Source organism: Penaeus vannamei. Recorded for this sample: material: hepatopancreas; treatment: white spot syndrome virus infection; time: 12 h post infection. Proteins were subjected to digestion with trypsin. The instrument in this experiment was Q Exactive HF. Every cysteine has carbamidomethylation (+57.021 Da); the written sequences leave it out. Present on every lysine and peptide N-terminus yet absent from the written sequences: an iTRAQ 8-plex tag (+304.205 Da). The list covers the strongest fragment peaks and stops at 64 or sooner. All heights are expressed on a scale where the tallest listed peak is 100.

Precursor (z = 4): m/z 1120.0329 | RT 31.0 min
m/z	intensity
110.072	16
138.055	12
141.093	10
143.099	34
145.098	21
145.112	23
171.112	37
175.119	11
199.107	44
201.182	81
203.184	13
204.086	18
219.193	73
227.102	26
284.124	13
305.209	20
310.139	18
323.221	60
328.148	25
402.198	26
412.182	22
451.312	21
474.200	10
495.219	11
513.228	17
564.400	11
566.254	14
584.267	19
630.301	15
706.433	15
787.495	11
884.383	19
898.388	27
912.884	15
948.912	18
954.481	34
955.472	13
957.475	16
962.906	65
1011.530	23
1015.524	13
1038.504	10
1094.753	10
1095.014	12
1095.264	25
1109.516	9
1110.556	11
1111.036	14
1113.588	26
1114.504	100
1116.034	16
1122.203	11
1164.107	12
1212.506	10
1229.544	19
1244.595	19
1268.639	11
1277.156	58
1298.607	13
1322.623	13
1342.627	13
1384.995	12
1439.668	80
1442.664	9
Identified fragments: 474.200 [y4] | 630.301 [y5] | 954.481 [y8] | 1114.504 [y9] | 1229.544 [y10] | 1342.627 [y11] | 1439.668 [y12] | 1015.524 [y15²⁺] | 1113.588 [y17²⁺] | 1164.107 [y18²⁺] | 1277.156 [y20²⁺] | 898.388 [b13²⁺] | 962.906 [b14²⁺] | 1212.506 [y10-NH3] | 1268.639 [y20-NH3²⁺] | 284.124 [int(PEG)] | 310.139 [int(PET-H2O)] | 328.148 [int(PET)] | 412.182 [int(PEGQ)] | 787.495 [int(PVGTK)] | 110.072 [imm(H)] | 305.209 [tag ion]
Call: TPEGQAYCCESAHEPETPVGTKPLDCPQVRPTCP
Certainty: good
Modified residues: only the fixed ones | Theoretical neutral mass: 4476.1068 Da | Mass error: -1.0 ppm | Backbone bonds with an ion: 12 of 33 | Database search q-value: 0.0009 | Neutral mass: 4476.102 Da | Termini: one end was not made by the enzyme